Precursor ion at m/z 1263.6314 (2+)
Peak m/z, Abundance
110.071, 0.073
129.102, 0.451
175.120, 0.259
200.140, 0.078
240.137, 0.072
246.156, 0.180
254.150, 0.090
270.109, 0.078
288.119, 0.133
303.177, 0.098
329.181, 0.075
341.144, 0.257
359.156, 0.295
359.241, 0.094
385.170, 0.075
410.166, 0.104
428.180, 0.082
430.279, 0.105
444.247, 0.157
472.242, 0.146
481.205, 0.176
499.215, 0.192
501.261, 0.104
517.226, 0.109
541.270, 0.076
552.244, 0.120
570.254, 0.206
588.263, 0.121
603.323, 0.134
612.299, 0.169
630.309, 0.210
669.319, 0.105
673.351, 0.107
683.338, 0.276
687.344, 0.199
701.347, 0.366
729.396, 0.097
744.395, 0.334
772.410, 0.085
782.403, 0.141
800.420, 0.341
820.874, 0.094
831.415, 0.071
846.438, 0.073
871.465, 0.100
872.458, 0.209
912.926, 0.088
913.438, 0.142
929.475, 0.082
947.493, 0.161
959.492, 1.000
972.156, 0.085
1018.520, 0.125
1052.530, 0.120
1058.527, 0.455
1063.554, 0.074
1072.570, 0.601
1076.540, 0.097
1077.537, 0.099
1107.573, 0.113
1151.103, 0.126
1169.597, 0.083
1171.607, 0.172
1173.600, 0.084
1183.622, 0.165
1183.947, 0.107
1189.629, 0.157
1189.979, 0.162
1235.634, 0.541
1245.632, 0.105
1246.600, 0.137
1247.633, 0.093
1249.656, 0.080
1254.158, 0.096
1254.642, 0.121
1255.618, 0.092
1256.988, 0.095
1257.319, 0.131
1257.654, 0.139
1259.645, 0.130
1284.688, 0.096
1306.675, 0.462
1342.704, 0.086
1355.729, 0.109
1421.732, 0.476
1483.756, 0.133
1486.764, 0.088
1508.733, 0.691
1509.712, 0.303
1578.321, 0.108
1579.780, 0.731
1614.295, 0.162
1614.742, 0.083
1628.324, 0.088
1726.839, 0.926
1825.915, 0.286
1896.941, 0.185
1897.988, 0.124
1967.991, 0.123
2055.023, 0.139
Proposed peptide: AESAISAAVFASDAYISQGQEALAR [confident]
Modified residues: none; Theoretical neutral mass: 2525.2398 Da; Explained intensity: 55%; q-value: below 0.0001; Source protein: Tetratricopeptide repeat protein (Amuc_0965, B2UQR2); Species: Akkermansia muciniphila; Precursor neutral mass: 2525.248 Da
Fragment matches: 175.120 [y1] | 246.156 [y2] | 270.109 [b3-H2O] | 288.119 [b3] | 329.181 [internal ISQ] | 341.144 [b4-H2O] | 359.156 [b4] | 359.241 [y3] | 430.279 [y4] | 444.247 [a5] | 472.242 [b5] | 541.270 [b6-H2O] | 612.299 [b7-H2O] | 630.309 [b7] | 673.351 [a8] | 683.338 [b8-H2O] | 701.347 [b8] | 744.395 [y7] | 782.403 [b9-H2O] | 800.420 [b9] | 872.458 [y8] | 929.475 [b10-H2O] | 947.493 [b10] | 959.492 [y9] | 1018.520 [b11] | 1072.570 [y10] | 1235.634 [y11] | 1254.642 [precursor-H2O 2+] | 1306.675 [y12] | 1508.733 [y14] | 1579.780 [y15] | 1726.839 [y16] | 1825.915 [y17] | 1896.941 [y18] | 1967.991 [y19] | 2055.023 [y20]

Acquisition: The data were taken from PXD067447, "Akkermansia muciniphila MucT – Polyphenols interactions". The sample was obtained from Akkermansia muciniphila ATCC BAA-835. Experimental condition: strain: MucT (ATCC BAA-835); material: cells; medium: basal medium; treatment: vehicle control; time: 21 h. The peptides result from digestion with trypsin. Spectra from Orbitrap Exploris 480, fragmentation method HCD.